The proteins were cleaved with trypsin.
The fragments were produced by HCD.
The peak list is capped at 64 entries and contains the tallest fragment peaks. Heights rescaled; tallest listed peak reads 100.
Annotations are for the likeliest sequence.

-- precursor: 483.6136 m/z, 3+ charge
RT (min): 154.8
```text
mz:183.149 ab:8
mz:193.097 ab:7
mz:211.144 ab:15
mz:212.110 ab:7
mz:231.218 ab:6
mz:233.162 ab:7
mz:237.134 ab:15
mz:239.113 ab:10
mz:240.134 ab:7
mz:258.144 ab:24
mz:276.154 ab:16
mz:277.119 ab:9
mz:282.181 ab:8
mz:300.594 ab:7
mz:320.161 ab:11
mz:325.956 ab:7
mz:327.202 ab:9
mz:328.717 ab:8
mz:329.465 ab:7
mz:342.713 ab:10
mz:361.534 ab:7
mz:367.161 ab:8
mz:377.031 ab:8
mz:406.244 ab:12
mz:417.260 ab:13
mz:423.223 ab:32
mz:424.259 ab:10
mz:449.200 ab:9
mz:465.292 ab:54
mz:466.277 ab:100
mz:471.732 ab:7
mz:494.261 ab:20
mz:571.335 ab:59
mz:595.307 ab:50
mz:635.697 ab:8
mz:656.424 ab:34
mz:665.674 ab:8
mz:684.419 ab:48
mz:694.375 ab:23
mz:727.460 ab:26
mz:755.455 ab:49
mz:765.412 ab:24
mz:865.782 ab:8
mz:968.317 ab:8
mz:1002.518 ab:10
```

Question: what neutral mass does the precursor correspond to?
Computed: 1447.819 Da. Method: (m/z − 1.00728) × 3.

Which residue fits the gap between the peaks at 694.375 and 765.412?
The residue matching the gap of 71.037 is alanine (A), residue mass 71.037.

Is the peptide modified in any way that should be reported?
Nope.

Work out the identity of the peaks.
y(2)	276.154
y(3)	423.223
y(4)	494.261
y(5)	595.307
y(6)	694.375
y(7)	765.412
b(3)	417.260
b(5)	571.335
b(6)	684.419
b(6)++	342.713
b(7)	755.455
y(2)-H2O	258.144
a(6)	656.424
a(7)	727.460
int. FE	277.119
int. TAF	320.161
int. TAFE	449.200

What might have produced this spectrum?
LRFPGLAVTAFEK
Certainty: 99%
Not ruled out: none in contention

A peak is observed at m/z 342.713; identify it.
m/z 342.713 is labelled b(6)++, which refers to the first 6 residues (LRFPGL), charge 2+.

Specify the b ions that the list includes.
b3, b5, b6 and b7.